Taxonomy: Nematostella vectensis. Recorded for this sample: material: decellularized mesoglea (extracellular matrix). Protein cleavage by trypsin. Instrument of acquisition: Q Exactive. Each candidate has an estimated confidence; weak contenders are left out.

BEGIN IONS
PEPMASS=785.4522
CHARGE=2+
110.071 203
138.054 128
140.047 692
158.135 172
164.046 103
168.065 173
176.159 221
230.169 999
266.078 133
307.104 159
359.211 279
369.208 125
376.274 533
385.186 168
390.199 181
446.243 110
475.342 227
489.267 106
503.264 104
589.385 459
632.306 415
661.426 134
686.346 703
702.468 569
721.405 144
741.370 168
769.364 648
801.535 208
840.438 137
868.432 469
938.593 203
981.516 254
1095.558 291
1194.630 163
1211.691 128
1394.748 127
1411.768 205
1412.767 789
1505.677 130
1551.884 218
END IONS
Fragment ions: 376.27 y1, 475.34 y2, 589.39 y3, 702.47 y4, 801.54 y5, 938.59 y6, 1211.69 y9, 359.21 b1, 446.24 b2, 503.26 b3, 632.31 b4, 769.36 b5, 385.19 b5^2, 868.43 b6, 981.52 b7, 1095.56 b8, 1194.63 b9, 741.37 a5, 840.44 a6, 110.07 immonium H, 230.17 cleaved tag
Interpretation: (+229.16)-ESGEHVINVK(+229.16) (0.99)
Molecular formula: C63[13C]8H118N16[15N]2O21
Matched intensity: 59%
Cleavages seen: 9 of 9
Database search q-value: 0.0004
Protein match: Calponin-homology (CH) domain-containing protein (NEMVEDRAFT_v1g239614, A7RNL3)
Order not shown by the fragments: none